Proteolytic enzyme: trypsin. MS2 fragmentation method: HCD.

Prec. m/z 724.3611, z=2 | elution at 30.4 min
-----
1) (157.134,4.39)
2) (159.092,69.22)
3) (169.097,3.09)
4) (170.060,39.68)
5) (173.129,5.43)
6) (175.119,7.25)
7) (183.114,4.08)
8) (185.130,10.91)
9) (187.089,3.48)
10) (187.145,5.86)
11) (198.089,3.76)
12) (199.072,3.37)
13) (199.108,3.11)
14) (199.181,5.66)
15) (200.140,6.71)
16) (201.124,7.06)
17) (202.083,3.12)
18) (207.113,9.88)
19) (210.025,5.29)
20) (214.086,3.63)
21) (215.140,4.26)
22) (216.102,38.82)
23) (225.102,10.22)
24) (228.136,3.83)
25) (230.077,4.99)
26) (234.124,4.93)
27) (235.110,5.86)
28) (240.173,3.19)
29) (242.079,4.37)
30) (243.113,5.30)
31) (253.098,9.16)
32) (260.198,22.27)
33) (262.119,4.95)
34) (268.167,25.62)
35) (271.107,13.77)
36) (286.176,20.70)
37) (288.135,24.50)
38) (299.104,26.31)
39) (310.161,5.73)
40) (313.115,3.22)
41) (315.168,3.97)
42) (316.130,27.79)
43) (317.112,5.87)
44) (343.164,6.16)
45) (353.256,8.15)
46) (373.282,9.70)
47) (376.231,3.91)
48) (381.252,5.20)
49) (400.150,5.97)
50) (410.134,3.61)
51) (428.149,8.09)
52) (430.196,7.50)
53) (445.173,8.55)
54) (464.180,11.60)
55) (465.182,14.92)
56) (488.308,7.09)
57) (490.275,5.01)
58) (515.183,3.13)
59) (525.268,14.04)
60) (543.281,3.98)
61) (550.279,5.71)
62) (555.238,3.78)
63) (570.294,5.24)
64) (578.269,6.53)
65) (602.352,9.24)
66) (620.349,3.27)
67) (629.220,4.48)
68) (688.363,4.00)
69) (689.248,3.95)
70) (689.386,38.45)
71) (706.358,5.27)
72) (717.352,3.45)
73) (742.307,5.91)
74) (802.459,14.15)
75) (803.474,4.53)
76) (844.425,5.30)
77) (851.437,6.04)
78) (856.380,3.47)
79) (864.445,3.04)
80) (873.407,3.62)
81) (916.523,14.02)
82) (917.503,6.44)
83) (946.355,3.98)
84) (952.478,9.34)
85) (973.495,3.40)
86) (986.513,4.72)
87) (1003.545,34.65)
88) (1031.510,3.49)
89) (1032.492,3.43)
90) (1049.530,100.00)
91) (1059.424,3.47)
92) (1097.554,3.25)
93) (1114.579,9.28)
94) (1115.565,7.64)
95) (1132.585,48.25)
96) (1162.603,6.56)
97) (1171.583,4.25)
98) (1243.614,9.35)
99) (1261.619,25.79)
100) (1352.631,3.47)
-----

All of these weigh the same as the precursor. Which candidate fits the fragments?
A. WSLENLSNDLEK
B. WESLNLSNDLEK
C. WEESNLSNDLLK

Answer: C

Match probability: 99%
Assignments:
imm. W 159.092
y2 260.198
a2 288.135
internal-SNL 315.168
b2 316.130
internal-SND 317.112
internal-NDL 343.164
y3 373.282
internal-LSND 430.196
b3 445.173
y4 488.308
y5 602.352
b5-NH3 629.220
y6 689.386
b6-NH3 742.307
y9-NH3 986.513
y9 1003.545
y10-H2O 1114.579
y10-NH3 1115.565
y10 1132.585
y11-H2O 1243.614
y11 1261.619